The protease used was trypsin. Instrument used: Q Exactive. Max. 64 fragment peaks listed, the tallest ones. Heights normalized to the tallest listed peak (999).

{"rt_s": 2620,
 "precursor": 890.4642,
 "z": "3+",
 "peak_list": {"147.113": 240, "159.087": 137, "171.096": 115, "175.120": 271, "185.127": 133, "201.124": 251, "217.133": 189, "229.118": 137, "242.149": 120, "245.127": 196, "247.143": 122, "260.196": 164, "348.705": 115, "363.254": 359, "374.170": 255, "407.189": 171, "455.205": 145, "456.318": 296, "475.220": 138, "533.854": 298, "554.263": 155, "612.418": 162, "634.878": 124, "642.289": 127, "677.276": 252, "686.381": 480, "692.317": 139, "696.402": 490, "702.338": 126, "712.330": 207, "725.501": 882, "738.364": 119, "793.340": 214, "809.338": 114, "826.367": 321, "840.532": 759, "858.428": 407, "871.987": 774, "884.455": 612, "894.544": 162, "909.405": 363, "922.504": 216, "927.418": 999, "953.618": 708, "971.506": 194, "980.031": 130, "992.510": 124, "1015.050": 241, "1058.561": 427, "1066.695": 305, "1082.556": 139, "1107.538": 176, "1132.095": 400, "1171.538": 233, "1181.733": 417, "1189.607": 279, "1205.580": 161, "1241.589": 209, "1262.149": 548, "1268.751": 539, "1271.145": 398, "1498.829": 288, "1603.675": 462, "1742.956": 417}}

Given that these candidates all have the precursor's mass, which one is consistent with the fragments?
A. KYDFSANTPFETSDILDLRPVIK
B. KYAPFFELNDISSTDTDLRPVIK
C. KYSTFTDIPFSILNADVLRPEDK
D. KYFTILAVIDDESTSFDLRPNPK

Best fit: A
In terms of matched b and y ions, the counts are 32 for A, 12 for B, 5 for C and 4 for D.

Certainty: 99%
Annotation: [(147.113, "y1"), (201.124, "int(DI-CO)"), (217.133, "int(PF-CO)"), (229.118, "int(DI)"), (245.127, "int(PF)"), (260.196, "y2"), (363.254, "y6++"), (374.170, "int(PFE)"), (407.189, "b3"), (455.205, "b8-H2O++"), (456.318, "y4"), (475.220, "int(TPFE)"), (533.854, "y9++"), (554.263, "b4"), (612.418, "y5"), (634.878, "y11++"), (642.289, "b11-NH3++"), (677.276, "int(PFETSD)"), (692.317, "b12-H2O++"), (712.330, "b6"), (725.501, "y6"), (793.340, "b14-H2O++"), (809.338, "b7-NH3"), (826.367, "b7"), (840.532, "y7"), (871.987, "y15++"), (884.455, "parent-H2O+++"), (909.405, "b8-H2O"), (922.504, "y16++"), (927.418, "b8"), (953.618, "y8"), (1015.050, "y18++"), (1058.561, "y19++"), (1066.695, "y9"), (1107.538, "b19++"), (1132.095, "y20++"), (1171.538, "b10"), (1181.733, "y10"), (1189.607, "y21++"), (1205.580, "b21++"), (1262.149, "b22++"), (1268.751, "y11"), (1271.145, "y22++"), (1498.829, "y13"), (1603.675, "b14"), (1742.956, "y15")]